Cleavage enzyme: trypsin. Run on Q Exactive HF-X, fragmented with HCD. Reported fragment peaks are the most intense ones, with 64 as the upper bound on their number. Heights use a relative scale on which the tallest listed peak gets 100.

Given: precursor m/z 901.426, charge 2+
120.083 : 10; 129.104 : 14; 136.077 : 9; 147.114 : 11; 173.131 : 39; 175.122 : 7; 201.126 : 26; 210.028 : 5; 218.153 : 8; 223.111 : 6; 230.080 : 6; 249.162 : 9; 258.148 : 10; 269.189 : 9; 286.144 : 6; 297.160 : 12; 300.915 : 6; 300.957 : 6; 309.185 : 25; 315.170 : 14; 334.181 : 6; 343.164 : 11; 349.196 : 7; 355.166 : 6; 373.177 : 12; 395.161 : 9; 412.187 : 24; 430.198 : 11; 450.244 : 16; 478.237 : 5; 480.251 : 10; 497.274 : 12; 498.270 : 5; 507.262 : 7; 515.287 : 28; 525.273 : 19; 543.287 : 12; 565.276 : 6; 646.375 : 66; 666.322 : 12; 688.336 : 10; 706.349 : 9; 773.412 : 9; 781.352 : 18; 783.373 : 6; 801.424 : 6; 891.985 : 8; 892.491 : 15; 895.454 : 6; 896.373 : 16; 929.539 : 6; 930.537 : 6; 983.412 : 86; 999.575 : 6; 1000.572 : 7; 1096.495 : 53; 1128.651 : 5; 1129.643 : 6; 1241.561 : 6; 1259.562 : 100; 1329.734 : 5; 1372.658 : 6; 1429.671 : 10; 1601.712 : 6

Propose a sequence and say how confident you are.
SLGN(+0.98)GIYISDDTDTMAK
Estimated probability: 0.99
Runners-up: n/a

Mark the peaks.
1259.562 [y11], 983.412 [y9], 1096.495 [y10], 173.131 [a2], 515.287 [a6], 201.126 [b2], 412.187 [b5-H2O], 525.273 [b6-H2O], 781.352 [y7], 896.373 [y8], 450.244 [y4], 129.104 [y1-H2O], 373.177 [b4], 543.287 [b6], 666.322 [y6], 147.114 [y1], 343.164 [int(LGN(+0.98)G)], 430.198 [b5], 1429.671 [y13], 688.336 [b7-H2O], 258.148 [b3], 706.349 [b7], 136.077 [Imm-Y], 218.153 [y2], 349.196 [y3], 1372.658 [y12], 1241.561 [y11-H2O], 334.181 [int(GIY)], 230.080 [int(GN(+0.98)G)], 1601.712 [y15], 286.144 [int(LGN(+0.98))], 801.424 [b8-H2O], 355.166 [b4-H2O], 565.276 [y5]

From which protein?
Tryptophan--tRNA ligase (trpS, A0AB35G172, Leuconostoc gelidum), residues 205 to 221 (not unique: other genes encoding it, 1).

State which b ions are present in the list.
b2, b3, b4, b5, b6 and b7.

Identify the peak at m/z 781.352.
Peak at m/z 781.352, assigned y7: the last 7 residues (DTDTMAK), charge 1+.